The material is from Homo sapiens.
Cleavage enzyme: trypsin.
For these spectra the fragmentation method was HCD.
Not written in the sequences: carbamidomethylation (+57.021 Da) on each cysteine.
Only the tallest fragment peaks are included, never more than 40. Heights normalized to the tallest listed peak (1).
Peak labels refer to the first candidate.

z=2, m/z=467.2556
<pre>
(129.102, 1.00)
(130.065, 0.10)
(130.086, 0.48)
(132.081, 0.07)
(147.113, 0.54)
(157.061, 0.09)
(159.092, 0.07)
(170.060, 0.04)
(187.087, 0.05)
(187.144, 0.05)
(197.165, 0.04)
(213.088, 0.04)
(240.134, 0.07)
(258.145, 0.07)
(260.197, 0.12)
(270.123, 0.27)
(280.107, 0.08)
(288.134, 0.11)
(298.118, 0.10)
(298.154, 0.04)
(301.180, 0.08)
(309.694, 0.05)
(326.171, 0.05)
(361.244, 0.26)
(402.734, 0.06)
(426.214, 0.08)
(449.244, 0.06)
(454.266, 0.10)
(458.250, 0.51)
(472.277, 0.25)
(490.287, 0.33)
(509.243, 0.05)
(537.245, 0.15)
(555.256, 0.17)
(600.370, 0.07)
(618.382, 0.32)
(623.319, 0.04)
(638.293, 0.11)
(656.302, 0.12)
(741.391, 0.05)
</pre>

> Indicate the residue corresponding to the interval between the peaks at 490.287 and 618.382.
Delta = 128.095; match: lysine (K) (residue mass 128.095).

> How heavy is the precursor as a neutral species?
The calculation (m/z − 1.00728) × 2 returns 932.497 Da.

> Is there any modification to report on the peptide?
Negative.

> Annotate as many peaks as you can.
| m/z | ion |
|---|---|
| 129.10 | y(1)-H2O+ |
| 130.09 | y(1)-NH3+ |
| 147.11 | y(1)+ |
| 159.09 | Imm-W |
| 240.13 | KE-H2O internal |
| 258.15 | KE internal |
| 260.20 | y(2)+ |
| 288.13 | a(2)+ |
| 298.12 | b(2)-H2O+ |
| 301.18 | y(5)-NH3++ |
| 309.69 | y(5)++ |
| 361.24 | y(3)+ |
| 402.73 | y(6)++ |
| 426.21 | b(3)-H2O+ |
| 458.25 | p-H2O++ |
| 472.28 | y(4)-H2O+ |
| 490.29 | y(4)+ |
| 555.26 | b(4)-H2O+ |
| 600.37 | y(5)-H2O+ |
| 618.38 | y(5)+ |
| 656.30 | b(5)-H2O+ |

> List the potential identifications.
EWKETLK
How sure: 0.99

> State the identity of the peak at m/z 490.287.
The peak at m/z 490.287 is assigned to y(4)+, which represents the last 4 residues (ETLK), charge 1+.

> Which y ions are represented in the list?
y1, y2, y3, y4, y5 and y6.

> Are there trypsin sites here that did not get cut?
1 altogether: after K3.

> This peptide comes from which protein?
Nicotinamide/nicotinic acid mononucleotide adenylyltransferase 1 (NMNAT1, Q9HAN9), residues 91 to 97.